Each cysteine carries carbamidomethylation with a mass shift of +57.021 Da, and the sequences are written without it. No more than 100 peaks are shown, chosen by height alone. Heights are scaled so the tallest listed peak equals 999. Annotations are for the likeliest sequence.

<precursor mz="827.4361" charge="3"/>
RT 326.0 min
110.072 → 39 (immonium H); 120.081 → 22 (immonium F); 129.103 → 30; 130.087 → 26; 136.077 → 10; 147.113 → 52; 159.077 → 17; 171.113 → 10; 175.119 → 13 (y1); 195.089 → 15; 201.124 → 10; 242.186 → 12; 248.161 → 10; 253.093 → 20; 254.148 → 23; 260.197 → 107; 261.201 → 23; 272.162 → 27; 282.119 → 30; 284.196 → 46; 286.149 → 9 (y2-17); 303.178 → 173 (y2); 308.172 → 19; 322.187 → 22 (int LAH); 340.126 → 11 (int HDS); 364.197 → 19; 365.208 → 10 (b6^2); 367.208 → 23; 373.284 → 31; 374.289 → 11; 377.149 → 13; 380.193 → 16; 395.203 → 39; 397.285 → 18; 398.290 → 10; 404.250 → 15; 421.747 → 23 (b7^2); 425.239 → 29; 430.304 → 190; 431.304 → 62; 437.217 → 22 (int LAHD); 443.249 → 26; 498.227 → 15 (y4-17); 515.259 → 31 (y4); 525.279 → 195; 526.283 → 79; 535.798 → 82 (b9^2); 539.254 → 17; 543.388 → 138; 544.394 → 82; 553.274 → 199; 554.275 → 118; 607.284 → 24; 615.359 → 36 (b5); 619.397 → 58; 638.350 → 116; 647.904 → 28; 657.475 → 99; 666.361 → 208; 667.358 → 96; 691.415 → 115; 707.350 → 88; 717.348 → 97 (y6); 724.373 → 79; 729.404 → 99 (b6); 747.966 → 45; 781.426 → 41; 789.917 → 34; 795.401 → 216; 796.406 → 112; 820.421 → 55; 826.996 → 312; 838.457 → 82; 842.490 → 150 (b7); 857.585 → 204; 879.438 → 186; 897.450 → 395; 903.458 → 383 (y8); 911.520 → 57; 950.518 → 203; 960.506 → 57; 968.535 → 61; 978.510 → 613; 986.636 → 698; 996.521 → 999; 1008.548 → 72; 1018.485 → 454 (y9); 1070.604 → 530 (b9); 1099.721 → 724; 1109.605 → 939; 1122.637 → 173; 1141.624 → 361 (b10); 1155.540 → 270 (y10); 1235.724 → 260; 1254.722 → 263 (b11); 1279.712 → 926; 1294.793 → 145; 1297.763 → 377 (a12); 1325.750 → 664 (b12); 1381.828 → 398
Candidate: RPTLFNLLDALAHDSVTTPDQR
Match confidence: 0.99
PTMs: none; Formula: C108H174N32O35; Theoretical neutral mass: 2479.2819 Da; Error: +1.8 ppm; Bond coverage: 13 of 21; Source protein: Corepressor complex CRC230 (BN1205_106750, A0A0F7V117); Location: 385-406; Protein's organism: Toxoplasma gondii; Measured neutral mass: 2479.286 Da; Residues whose order the peaks leave open: R1-F5, L8-D9, S15-V16, P19-D20
Probable co-eluting peptide: SALSGHLETVILGLLK, charge 2, m/z 826.00; its peaks: y1 147.11, b2 159.08, y2 260.20, b3 272.16, y3 373.28, y4 430.30, y5 543.39, b6 553.27, b7 666.36, b8 795.40

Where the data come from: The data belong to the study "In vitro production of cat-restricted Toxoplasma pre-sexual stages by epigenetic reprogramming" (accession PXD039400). Species listed for the study: Homo sapiens and Toxoplasma gondii RH. Recorded for this sample: strain: RH AP2XII-1 mAID / AP2XI-2 mAID; material: infected human foreskin fibroblast cells; genotype: AP2XII-1 and AP2XI-2 conditional double knockdown (auxin-inducible degron); treatment: indole-3-acetic acid (AP2 depletion); time: 48 h; medium: DMEM with 10% fetal bovine serum. Digested with trypsin. The peptides were measured on Q Exactive HF.